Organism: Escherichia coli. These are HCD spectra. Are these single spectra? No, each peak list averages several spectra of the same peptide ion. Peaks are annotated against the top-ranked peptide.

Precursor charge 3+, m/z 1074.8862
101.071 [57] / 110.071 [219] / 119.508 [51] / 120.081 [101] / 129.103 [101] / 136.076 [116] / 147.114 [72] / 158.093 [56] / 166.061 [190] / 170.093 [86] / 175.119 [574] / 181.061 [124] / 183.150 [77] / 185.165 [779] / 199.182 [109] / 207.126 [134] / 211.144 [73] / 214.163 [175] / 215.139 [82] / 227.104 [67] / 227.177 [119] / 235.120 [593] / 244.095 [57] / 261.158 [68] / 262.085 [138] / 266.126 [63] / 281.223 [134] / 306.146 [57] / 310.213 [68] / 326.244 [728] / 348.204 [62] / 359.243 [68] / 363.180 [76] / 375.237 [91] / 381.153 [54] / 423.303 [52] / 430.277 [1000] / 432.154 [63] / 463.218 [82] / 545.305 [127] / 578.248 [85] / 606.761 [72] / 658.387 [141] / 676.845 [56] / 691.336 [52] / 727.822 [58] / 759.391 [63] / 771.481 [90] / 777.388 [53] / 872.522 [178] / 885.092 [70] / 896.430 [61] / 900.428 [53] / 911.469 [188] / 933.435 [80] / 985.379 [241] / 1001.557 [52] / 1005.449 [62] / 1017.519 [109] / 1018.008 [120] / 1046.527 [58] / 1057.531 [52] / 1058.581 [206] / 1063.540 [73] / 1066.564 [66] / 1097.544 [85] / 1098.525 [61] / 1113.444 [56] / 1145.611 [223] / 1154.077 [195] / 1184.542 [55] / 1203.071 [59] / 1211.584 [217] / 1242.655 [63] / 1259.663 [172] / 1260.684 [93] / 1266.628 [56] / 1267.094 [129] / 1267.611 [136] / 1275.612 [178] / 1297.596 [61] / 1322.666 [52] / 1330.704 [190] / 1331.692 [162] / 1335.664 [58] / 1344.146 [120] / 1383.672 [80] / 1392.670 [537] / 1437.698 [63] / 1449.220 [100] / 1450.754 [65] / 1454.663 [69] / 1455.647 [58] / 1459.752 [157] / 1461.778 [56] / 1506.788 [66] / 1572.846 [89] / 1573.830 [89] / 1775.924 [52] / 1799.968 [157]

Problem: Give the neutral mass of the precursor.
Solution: From (m/z − 1.00728) × 3 we get 3221.637 Da.

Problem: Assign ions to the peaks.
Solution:
101.071: Imm-Q
110.071: Imm-H
158.093: y1-NH3
175.119: y1
183.150: internal-LP-CO
185.165: a2
199.182: internal-IL-CO
207.126: y4-NH3 2+
211.144: internal-LP
215.139: internal-TI
227.177: internal-IL
235.120: internal-PH
244.095: internal-QD
266.126: internal-HQ
326.244: b3
348.204: internal-LPH
359.243: y3
363.180: internal-PHQ
381.153: internal-HQD
423.303: internal-VILP
430.277: y4
545.305: y5
658.387: y6
771.481: y7
872.522: y8
1001.557: y9
1017.519: y20 2+
1018.008: y20 2+ 13C
1058.581: y10
1097.544: y21 2+
1145.611: y11
1154.077: y22 2+
1203.071: y23-NH3 2+
1211.584: y23 2+
1242.655: y12-NH3
1259.663: y12
1260.684: y12 13C
1266.628: y24-H2O 2+
1267.094: y24-NH3 2+
1267.611: y24-NH3 2+ 13C
1275.612: y24 2+
1330.704: y13
1331.692: y13 13C
1335.664: y25-NH3 2+
1344.146: y25 2+
1383.672: y26-H2O 2+
1392.670: y26 2+
1449.220: y27 2+
1459.752: y14
1572.846: y15
1573.830: y15 13C
1799.968: y18

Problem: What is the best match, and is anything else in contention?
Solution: IVILPHQDLC(cam)PDGAVLEANSGETILDAALR plus a sodium ion in place of a proton (+21.982 Da), site not determined
Confidence in the match: very strong, 99%